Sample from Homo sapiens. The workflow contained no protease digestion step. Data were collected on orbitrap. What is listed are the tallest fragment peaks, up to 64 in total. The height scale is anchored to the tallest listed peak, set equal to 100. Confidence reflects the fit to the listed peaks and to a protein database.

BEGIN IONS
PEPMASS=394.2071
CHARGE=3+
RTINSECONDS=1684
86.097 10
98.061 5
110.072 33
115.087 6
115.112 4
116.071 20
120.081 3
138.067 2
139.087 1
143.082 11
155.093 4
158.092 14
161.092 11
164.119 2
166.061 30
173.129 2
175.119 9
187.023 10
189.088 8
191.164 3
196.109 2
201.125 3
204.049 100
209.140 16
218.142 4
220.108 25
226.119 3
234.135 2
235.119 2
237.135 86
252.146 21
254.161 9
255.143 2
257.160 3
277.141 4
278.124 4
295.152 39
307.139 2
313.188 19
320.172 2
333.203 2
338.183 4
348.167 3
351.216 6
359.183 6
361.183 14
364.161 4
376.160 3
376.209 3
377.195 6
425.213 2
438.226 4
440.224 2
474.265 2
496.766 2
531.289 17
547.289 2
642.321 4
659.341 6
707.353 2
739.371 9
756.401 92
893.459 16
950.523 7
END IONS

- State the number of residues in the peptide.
  11 residues long.

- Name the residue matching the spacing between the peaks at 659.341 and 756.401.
  A gap of 97.060 fits proline (P), residue mass 97.053.

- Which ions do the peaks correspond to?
  L/I immonium	86.10
H immonium	110.07
y(1)-NH3	158.09
a(2)	161.09
y(1)	175.12
b(2)	189.09
internal TVH-H2O	320.17
internal TVH	338.18
y(3)	361.18
b(4)	425.21
y(8)-H2O++	438.23
y(4)	474.27
y(9)++	496.77
y(5)	531.29
y(10)++	547.29
y(6)-NH3	642.32
y(6)	659.34
b(7)	707.35
y(7)-NH3	739.37
y(7)	756.40
y(8)	893.46

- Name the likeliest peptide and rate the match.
  STVHPQGLGER - 99%

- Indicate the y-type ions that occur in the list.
  y1, y3, y4, y5, y6, y7, y8, y9 and y10.

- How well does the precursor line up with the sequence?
  A theoretical m/z of 394.2072 puts the error at -0.1 ppm.